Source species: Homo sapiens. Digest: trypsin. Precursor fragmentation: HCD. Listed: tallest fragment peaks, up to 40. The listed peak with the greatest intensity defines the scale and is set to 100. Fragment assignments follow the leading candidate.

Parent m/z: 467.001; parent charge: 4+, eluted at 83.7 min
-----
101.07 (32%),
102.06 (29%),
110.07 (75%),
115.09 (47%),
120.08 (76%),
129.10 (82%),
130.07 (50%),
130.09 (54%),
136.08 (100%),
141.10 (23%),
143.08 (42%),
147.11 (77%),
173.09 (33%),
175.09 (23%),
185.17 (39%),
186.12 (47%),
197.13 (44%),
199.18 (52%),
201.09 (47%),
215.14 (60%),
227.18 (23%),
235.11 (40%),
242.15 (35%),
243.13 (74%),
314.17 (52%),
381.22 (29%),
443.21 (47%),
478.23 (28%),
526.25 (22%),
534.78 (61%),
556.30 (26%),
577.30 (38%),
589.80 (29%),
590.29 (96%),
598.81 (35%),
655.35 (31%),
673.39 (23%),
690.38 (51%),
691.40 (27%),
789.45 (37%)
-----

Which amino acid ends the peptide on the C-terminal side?
Lysine, i.e. K.

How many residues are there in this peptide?
15 residues.

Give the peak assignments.
y_1 +K 147.11; y_7++ 478.23; y_8++ +I 534.78; y_9++ +Q 598.81; y_10++ +L 655.35; b_2 +LE 243.13; b_3 +A 314.17; b_4 +E 443.21; b_5 +L 556.30; y_1-H2O 129.10; y_1-NH3 130.09; y_9-H2O++ 589.80; y_9-NH3++ 590.29; a_2 215.14; int EA-CO 173.09; int LL-CO 199.18; int EA 201.09; int LL 227.18; int LQ 242.15; Q immonium 101.07; E immonium 102.06; H immonium 110.07

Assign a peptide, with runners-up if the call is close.
LEAELLQIEERHQEK
Estimated probability: 0.99

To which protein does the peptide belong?
SWI/SNF-related matrix-associated actin-dependent regulator of chromatin subfamily E member 1 (SMARCE1, Q969G3), residues 241 to 255.

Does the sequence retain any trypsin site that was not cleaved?
1 missed: after R11.

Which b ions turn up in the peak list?
b2, b3, b4 and b5.